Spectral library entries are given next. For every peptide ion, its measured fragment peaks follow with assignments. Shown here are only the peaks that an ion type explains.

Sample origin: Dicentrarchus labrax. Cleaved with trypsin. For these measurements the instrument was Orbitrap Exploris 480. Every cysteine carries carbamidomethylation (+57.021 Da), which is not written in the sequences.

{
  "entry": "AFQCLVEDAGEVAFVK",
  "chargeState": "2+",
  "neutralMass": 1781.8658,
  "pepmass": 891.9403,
  "mass": [120.081, 129.102, 130.087, 143.118, 147.113, 171.113, 191.118, 219.115, 246.181, 276.136, 286.140, 289.097, 347.173, 393.250, 464.288, 507.203, 620.285, 749.427, 820.467, 935.488, 1046.517, 1064.528, 1163.599, 1276.681, 1436.709],
  "y": [97, 88, 20, 43, 43, 31, 50, 33, 23, 20, 83, 19, 31, 20, 38, 24, 19, 31, 36, 51, 19, 100, 79, 41, 40],
  "annotation": ["immonium F", "y1-H2O+", "y1-NH3+", "internal VA-CO", "y1+", "internal VA", "a2+", "b2+", "y2+", "internal FQ", "internal GEV", "internal QC", "b3+", "y3+", "y4+", "b4+", "b5+", "y7+", "y8+", "y9+", "y10-H2O+", "y10+", "y11+", "y12+", "y13+"]
}
Confidence: near certain, 99%